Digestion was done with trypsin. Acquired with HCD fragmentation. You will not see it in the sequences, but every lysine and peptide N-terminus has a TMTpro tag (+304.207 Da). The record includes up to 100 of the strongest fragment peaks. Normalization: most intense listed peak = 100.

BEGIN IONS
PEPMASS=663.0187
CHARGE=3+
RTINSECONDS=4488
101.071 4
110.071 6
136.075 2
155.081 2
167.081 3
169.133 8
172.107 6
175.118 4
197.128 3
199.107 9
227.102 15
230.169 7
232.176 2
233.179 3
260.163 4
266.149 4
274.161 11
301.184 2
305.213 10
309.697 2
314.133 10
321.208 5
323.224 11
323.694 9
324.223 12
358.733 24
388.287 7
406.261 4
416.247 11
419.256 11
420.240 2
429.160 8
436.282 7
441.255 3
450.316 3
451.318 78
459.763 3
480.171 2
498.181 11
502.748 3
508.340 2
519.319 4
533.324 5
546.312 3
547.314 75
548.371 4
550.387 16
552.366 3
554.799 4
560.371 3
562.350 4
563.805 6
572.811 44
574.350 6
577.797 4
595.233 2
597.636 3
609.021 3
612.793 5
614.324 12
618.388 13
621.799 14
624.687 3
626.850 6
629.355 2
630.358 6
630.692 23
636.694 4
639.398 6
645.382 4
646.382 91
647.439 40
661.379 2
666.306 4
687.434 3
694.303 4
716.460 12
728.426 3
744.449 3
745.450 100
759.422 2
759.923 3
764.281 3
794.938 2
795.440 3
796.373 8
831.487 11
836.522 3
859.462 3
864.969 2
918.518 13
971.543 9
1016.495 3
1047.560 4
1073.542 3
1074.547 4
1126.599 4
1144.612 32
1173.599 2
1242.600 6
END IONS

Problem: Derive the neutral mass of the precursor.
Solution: Evaluating 3 × (m/z − 1.00728) gives 1986.034 Da.

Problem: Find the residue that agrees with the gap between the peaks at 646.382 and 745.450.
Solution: The two peaks differ by 99.068; this matches valine (V), residue mass 99.068.

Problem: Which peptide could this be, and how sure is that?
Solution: NQVVPESDS[Phospho]PVK
How sure: firm, 99%
Close rivals: nothing close

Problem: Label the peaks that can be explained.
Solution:
101.071 → immonium Q
169.133 → internal VP-CO
197.128 → internal VP
199.107 → internal PE-CO
227.102 → internal PE
305.213 → cleaved tag
314.133 → internal PES
324.223 → y3++
358.733 → y4-H3PO4++
416.247 → y5-H3PO4++
419.256 → b1
429.160 → internal PESD
451.318 → y1
459.763 → y6-H3PO4++
519.319 → a2
547.314 → b2
550.387 → y2
572.811 → y8-H3PO4++
612.793 → y8-H2O++
618.388 → a3
621.799 → y8++
629.355 → b3-NH3
630.358 → prec-H3PO4+++
646.382 → b3
647.439 → y3
716.460 → y4-H3PO4
728.426 → b4-NH3
745.450 → b4
831.487 → y5-H3PO4
918.518 → y6-H3PO4
971.543 → b6
1016.495 → y6
1047.560 → y7-H3PO4
1144.612 → y8-H3PO4
1173.599 → b8
1242.600 → y8

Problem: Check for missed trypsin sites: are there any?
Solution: None present.